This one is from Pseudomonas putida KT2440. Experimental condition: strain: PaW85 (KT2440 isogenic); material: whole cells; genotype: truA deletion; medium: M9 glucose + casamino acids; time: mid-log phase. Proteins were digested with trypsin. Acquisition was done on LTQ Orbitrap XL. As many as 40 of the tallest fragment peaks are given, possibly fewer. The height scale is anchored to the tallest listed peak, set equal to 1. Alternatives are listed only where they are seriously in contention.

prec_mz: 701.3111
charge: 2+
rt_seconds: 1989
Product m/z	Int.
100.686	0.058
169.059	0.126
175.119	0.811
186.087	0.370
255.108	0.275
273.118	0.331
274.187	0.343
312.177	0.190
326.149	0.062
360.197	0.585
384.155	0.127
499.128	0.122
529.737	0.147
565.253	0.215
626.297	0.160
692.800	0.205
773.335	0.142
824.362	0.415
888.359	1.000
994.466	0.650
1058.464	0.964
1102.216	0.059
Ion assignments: 175.119 (y1 +R), 312.177 (y2 +H), 626.297 (y5 +ANE), 773.335 (y6 +M[Oxidation]), 888.359 (y7 +D), 1058.464 (y9 +GI), 529.737 (y9++), 565.253 (y10++ +A), 186.087 (b2 +AN), 273.118 (b3 +S), 824.362 (y7-CH4SO), 994.466 (y9-CH4SO), 169.059 (b2-NH3), 255.108 (b3-H2O), 326.149 (b4-H2O), 384.155 (b5-NH3), 692.800 (precursor-NH3++)
Sequences that fit: {"ANSAGIDM[Oxidation]ANEHR": "very strong"}
Mods: oxidation on M8
Chemical formula: C54H88N20O22S
Theoretical neutral mass: 1400.6103 Da
Precursor mass error: -1.9 ppm
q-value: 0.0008
Protein match: Bifunctional protein PutA (putA, Q88D80)
Position in protein: 615-627
Protein's organism: Pseudomonas putida
Precursor neutral mass: 1400.608 Da
Order taken from the database: A1-N2, G5-I6, A9-E11